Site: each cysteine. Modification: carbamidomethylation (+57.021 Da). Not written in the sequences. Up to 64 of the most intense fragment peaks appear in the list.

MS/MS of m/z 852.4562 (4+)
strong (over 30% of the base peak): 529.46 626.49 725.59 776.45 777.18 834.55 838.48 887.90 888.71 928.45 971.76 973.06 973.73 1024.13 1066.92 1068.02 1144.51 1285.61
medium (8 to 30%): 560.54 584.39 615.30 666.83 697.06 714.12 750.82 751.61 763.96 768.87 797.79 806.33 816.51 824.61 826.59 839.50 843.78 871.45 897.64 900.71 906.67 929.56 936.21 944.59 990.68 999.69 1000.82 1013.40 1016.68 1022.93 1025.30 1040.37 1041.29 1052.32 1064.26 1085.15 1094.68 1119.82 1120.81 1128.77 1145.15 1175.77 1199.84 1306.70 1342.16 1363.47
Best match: EYAIVNLDQLNK(+8.01)FEDGTEVTPALLVESGVVK(+8.01)
Certainty: 80%
Alternative assignments: another sequence or form (20%)
Neutral mass: 3405.796 Da
Labelled peaks: y(6) = 626.49, y(7) +V = 725.59, y(8) +L = 838.48, y(10) +AL = 1022.93, y(11) +P = 1119.82, y(11)(2+) = 560.54, y(19)(2+) = 999.69, b(14)(2+) = 843.78, b(20)(2+) = 1144.51, b(23)(2+) +PAL = 1285.61, b(24)(2+) +L = 1342.16, y(8) iso1 = 839.50, y(11) iso1 = 1120.81

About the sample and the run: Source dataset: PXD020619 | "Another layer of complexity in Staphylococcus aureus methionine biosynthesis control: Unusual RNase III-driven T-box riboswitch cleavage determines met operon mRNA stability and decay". The biological material was derived from Staphylococcus aureus subsp. aureus str. Newman. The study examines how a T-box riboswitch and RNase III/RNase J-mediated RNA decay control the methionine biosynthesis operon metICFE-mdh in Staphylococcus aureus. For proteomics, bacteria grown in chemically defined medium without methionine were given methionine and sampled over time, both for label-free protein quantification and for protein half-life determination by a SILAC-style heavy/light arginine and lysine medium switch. Enzymatic digestion was performed using trypsin. These are CID spectra. The fragment scans are low resolution (about ±0.5 m/z).